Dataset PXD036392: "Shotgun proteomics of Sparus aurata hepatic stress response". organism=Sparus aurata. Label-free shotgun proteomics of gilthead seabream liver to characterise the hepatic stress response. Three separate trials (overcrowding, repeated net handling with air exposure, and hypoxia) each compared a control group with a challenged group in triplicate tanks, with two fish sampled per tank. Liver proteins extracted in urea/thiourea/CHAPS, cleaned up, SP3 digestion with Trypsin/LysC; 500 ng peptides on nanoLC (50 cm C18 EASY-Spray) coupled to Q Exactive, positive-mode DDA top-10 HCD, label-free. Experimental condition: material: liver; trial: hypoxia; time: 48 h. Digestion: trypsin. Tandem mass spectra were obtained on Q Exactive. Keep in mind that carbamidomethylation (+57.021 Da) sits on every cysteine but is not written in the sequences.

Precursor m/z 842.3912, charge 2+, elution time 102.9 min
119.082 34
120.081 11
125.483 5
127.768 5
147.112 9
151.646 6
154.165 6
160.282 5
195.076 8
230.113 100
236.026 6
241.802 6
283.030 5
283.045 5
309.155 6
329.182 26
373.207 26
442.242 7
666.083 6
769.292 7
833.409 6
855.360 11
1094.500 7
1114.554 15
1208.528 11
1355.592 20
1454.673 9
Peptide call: TQVFN(deam)DFSELEPEK, probability 0.55
Peak assignments: Imm-F 120.081, y1+ 147.112, b2+ 230.113, b3+ 329.182, y3+ 373.207, y10+ 1208.528, y11+ 1355.592, y12+ 1454.673